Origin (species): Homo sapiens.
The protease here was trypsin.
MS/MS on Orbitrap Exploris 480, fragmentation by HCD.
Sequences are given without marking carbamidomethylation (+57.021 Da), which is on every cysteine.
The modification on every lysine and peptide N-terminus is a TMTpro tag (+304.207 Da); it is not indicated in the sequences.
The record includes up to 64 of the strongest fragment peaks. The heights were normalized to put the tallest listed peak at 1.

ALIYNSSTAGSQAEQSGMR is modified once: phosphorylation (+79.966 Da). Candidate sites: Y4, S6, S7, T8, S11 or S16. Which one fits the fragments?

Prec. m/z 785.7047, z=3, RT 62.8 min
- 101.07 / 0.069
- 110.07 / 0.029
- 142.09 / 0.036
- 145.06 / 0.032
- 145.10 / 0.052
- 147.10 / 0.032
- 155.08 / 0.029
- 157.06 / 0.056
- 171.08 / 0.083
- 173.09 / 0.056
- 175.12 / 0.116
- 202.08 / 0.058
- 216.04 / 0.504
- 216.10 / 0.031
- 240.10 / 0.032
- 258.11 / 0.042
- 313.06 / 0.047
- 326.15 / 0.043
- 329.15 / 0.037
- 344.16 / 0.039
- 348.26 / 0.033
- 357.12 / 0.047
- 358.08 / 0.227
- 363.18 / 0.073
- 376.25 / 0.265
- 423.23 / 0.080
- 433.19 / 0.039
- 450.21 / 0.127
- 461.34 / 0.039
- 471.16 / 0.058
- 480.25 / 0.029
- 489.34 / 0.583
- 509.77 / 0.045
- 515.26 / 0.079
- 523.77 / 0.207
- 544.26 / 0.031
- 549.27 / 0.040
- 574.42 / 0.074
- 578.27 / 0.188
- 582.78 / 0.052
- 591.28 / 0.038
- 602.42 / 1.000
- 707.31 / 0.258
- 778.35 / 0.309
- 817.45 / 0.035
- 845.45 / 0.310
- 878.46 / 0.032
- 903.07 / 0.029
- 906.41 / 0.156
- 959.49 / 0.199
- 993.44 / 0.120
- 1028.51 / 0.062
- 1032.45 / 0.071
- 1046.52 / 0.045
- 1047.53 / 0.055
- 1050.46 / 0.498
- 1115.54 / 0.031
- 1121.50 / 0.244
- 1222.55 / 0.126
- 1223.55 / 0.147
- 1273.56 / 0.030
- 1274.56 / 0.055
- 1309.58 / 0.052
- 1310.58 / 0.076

Site: Y4. Peptide: ALIY(+79.97)NSSTAGSQAEQSGMR. The site that agrees with b4 at 845.45 and b5 at 959.49 is Y4 and not S6. Take b4 at 845.45, b5 at 959.49 and y13 at 1309.58: this evidence fits Y4 and not S7. A modification at Y4 accounts for b4 at 845.45, b5 at 959.49 and y12 at 1222.55, whereas one at T8 does not.

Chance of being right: 99%
Marked peaks:
175.12 y1
363.18 y3
450.21 y4
578.27 y5
707.31 y6
778.35 y7
906.41 y8
993.44 y9
1050.46 y10
1121.50 y11
1222.55 y12
1309.58 y13
376.25 b1
489.34 b2
602.42 b3
845.45 b4
959.49 b5
1046.52 b6
433.19 y4-NH3
1032.45 y10-H2O
1028.51 b6-H2O
1115.54 b7-H2O
348.26 a1
461.34 a2
574.42 a3
817.45 a4
145.06 int(GS)
145.10 int(TA-CO)
155.08 int(TA-H2O)
173.09 int(TA)
202.08 int(NS)
216.10 int(SQ)
240.10 int(EQ-H2O)
258.11 int(EQ)
329.15 int(QAE)
344.16 int(AGSQ)
357.12 int(IY(+79.97))
358.08 int(Y(+79.97)N)
471.16 int(IY(+79.97)N)
101.07 immonium Q
216.04 immonium Y(ph)
1047.53 b6 iso1
1223.55 y12 iso1
1310.58 y13 iso1